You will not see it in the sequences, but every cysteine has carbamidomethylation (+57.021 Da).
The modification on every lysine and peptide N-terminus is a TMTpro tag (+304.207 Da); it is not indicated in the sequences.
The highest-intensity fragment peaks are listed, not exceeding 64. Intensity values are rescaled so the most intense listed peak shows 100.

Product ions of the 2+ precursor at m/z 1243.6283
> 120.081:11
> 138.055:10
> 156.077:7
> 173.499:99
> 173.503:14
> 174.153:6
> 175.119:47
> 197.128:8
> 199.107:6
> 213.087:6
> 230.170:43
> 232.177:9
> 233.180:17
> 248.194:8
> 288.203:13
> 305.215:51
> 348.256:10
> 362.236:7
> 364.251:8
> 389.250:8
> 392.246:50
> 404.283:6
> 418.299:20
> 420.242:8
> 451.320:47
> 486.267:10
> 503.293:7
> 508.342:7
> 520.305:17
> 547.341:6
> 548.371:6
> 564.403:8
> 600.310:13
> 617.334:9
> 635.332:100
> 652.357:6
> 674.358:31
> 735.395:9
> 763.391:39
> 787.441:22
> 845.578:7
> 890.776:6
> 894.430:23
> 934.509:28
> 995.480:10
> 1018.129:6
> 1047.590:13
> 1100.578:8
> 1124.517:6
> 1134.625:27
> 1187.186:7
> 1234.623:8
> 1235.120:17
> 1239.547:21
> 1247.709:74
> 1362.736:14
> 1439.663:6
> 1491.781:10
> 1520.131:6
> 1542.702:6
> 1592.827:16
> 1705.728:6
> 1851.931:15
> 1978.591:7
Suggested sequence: SQDQMTEDLSLFLGNNTIR (very strong)
Matched intensity: 63%; Cleavages seen: 18 of 18; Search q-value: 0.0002; Protein match: Zinc finger CCCH domain-containing protein 14 (Zc3h14, Q7TMD5); Protein positions: 43-61; Organism: Rattus norvegicus; Precursor neutral mass: 2485.242 Da; Residues the ladder does not order: none
Fragment matches: 175.119 [y1]; 288.203 [y2]; 389.250 [y3]; 503.293 [y4]; 617.334 [y5]; 674.358 [y6]; 787.441 [y7]; 934.509 [y8]; 1047.590 [y9]; 1134.625 [y10]; 1247.709 [y11]; 1362.736 [y12]; 1491.781 [y13]; 1592.827 [y14]; 1851.931 [y16]; 392.246 [b1]; 520.305 [b2]; 635.332 [b3]; 763.391 [b4]; 894.430 [b5]; 995.480 [b6]; 1124.517 [b7]; 1239.547 [b8]; 1439.663 [b10]; 486.267 [y4-NH3]; 600.310 [y5-NH3]; 364.251 [a1]; 735.395 [a4]; 1234.623 [parent-H2O²⁺]; 1235.120 [parent-NH3²⁺]; 120.081 [imm F]; 305.215 [whole tag]

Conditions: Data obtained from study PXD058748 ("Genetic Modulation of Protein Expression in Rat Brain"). The sample was obtained from Rattus norvegicus. Conditions of this sample: material: whole brain. The enzyme used for digestion was trypsin. Measured on Orbitrap Fusion (HCD).